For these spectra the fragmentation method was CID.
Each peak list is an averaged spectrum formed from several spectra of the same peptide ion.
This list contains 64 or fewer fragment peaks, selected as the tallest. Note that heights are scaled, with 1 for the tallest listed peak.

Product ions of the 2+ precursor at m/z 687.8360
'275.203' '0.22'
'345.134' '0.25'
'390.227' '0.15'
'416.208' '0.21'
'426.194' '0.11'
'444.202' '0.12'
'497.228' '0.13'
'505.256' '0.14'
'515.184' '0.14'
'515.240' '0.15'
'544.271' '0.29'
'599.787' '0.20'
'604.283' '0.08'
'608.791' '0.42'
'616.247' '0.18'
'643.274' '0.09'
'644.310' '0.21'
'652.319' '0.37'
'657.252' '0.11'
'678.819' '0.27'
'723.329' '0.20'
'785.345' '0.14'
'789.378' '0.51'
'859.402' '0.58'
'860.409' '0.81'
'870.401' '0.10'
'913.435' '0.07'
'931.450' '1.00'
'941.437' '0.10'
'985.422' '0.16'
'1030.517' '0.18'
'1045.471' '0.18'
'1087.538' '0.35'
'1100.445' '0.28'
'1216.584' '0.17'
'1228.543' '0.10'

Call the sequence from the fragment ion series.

The 2+ precursor at m/z 687.8360 corresponds to a neutral mass of 1373.657 Da.

y series, C-terminal residue first, counted from water plus a proton (19.018):
y2 275.203: +256.185 = tentatively K + K
y3 390.227: +115.024 = D
y4 505.256: +115.029 = D
y5 652.319: +147.063 = F
y6 789.378: +137.059 = H
y7 860.409: +71.031 = A
y8 931.450: +71.041 = A
y9 1030.517: +99.067 = V
y10 1087.538: +57.021 = G
y11 1216.584: +129.046 = E
What is left from the last y ion to MH+: 158.08 = possibly A + S, or G + T (order not shown)

b ladder from the N-terminus, baseline proton = 1.007:
b? 345.134: +344.127 = unidentified residues
b? 444.202: +99.068 = V
b? 515.240: +71.038 = A
b? 723.329: +208.089 = possibly A + H (order not shown)
b? 870.401: +147.072 = F
b? 985.422: +115.021 = D
b? 1100.445: +115.023 = D
b? 1228.543: +128.098 = K
Whole peptide (MH+, less water) minus the last b ion: 128.11 = K

The steps fix [158.08]EGVAAHFDDKK, where a mass stands for residues that they leave open.

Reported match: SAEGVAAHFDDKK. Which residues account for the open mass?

158.08 Da is SA, whose residues add up to 158.069.
Its calculated mass is 1373.658 Da, and the precursor gives 1373.657.

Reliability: 0.99
Assigned peaks:
ion	m/z
y2	275.203
y3	390.227
y4	505.256
y5	652.319
y6	789.378
y7	860.409
y8	931.450
y9	1030.517
y10	1087.538
y10++	544.271
y11	1216.584
y11++	608.791
y12++	644.310
b4	345.134
b5	444.202
b6	515.240
b8	723.329
b9	870.401
b10	985.422
b11	1100.445
b12	1228.543
y8-H2O	913.435
y11-H2O++	599.787
b5-H2O	426.194
b6-H2O	497.228
a5	416.208
precursor-H2O++	678.819
internal-HFDD	515.184